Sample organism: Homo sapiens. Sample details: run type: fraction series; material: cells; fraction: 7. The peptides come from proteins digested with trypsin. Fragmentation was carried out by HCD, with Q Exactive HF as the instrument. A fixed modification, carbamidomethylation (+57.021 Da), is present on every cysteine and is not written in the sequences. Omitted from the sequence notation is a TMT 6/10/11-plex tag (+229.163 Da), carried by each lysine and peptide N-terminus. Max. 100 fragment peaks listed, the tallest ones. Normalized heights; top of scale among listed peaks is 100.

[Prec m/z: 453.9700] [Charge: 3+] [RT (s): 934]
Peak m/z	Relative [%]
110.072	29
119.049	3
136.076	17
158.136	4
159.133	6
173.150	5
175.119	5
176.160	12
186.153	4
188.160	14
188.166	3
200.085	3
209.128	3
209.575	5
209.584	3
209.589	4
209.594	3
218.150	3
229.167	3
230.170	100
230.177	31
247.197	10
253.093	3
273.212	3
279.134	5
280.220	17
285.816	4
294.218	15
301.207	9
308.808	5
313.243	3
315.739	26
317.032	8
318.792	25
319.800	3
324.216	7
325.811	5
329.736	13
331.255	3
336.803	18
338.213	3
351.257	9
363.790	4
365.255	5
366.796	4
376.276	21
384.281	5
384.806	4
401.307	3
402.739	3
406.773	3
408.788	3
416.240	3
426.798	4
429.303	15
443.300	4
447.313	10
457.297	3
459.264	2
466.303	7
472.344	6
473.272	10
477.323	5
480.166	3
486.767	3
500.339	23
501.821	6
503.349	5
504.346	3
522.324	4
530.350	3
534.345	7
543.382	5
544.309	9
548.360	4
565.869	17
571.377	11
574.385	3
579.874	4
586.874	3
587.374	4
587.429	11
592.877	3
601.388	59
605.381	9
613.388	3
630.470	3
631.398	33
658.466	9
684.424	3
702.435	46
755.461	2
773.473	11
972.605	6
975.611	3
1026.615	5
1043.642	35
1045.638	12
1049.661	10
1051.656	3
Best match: KAGTPAK, 35%; alternatively KAGPTAK, 20%; alternatively AAKSPAK, 5%; alternatively none of these, 40%
Fragment ions for the leading candidate: y1 at 376.276, y2 at 447.313, y5 at 702.435, y6 at 773.473, b1 at 587.429, b1²⁺ at 294.218, b2 at 658.466, b2²⁺ at 329.736, b5²⁺ at 457.297, y2-H2O at 429.303, y5-H2O at 684.424, y6-H2O at 755.461, a2 at 630.470, cleaved tag at 230.170